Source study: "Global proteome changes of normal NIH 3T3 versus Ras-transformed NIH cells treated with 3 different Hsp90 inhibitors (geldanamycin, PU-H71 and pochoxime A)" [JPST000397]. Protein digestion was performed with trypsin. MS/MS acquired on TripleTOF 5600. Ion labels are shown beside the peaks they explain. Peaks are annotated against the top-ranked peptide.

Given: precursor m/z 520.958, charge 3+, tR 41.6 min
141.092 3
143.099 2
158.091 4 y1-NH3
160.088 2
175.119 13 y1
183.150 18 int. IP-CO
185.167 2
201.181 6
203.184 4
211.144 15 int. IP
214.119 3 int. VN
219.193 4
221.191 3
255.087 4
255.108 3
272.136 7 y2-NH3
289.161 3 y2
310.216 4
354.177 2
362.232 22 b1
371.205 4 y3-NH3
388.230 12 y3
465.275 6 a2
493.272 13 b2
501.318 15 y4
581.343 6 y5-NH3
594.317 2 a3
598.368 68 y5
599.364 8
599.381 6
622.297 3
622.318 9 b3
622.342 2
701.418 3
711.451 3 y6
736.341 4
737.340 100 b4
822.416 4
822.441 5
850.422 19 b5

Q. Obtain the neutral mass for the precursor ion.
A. 1559.852 Da = 3 × (m/z − 1.00728).

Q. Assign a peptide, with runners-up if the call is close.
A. (+304.21)-GMEDLIPLVNR
Reliability: very strong, 99%

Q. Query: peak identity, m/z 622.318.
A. The m/z 622.318 peak is b3, meaning the first 3 residues (GME), charge 1+.

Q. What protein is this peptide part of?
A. Dynamin-1 (Dnm1, P39053), residues 5 to 15.

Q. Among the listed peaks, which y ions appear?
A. y1, y2, y3, y4, y5 and y6.

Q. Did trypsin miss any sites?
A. No missed sites.